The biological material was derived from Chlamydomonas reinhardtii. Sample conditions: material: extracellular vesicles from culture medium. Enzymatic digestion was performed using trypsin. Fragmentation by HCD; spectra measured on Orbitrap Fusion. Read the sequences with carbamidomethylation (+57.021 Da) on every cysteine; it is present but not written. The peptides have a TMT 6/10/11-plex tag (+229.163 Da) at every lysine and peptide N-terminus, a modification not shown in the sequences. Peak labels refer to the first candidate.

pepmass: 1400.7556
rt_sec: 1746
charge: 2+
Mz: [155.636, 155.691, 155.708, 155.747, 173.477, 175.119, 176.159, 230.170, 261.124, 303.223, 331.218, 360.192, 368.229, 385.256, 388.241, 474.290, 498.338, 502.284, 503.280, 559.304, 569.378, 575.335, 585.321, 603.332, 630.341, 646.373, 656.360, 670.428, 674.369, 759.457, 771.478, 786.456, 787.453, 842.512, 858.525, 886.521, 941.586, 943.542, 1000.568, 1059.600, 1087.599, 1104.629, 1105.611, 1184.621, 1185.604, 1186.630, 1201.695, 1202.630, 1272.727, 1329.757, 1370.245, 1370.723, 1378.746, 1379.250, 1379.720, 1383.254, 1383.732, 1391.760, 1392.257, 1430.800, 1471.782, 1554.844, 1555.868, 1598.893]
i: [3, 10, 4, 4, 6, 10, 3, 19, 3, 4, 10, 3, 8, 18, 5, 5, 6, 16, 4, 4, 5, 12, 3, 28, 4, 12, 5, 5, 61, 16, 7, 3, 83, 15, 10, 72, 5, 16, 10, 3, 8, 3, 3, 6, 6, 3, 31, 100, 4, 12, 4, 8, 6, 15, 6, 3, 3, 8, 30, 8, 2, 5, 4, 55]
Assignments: 175.12 (y1+ +R), 385.26 (y3+ +PI), 498.34 (y4+ +L), 569.38 (y5+ +A), 670.43 (y6+ +T), 771.48 (y7+ +T), 842.51 (y8+ +A), 941.59 (y9+ +V), 1201.70 (y11+ +PY), 1272.73 (y12+ +A), 1329.76 (y13+ +G), 1430.80 (y14+ +T), 1598.89 (y16+ +PA), 331.22 (b1+ +T), 388.24 (b2+ +G), 502.28 (b3+ +N), 603.33 (b4+ +T), 674.37 (b5+ +A), 787.45 (b6+ +L), 886.52 (b7+ +V), 943.54 (b8+ +G), 1000.57 (b9+ +G), 1087.60 (b10+ +S), 1202.63 (b11+ +D), 1370.72 (b13+ +PA), 1471.78 (b14+ +T), 368.23 (y3-NH3+), 585.32 (b4-H2O+), 656.36 (b5-H2O+), 1184.62 (b11-H2O+), 1185.60 (b11-NH3+), 303.22 (a1+), 474.29 (a3+), 575.34 (a4+), 646.37 (a5+), 759.46 (a6+), 858.53 (a7+), 1059.60 (a10+), 1391.76 (prec-H2O++), 1392.26 (prec-NH3++), 261.12 (internal PY), 360.19 (internal PYV), 230.17 (intact tag)
Sequence: TGNTALVGGSDPATGAPYVATTALPIR (prob. 99%)
Bond coverage: 23 of 26
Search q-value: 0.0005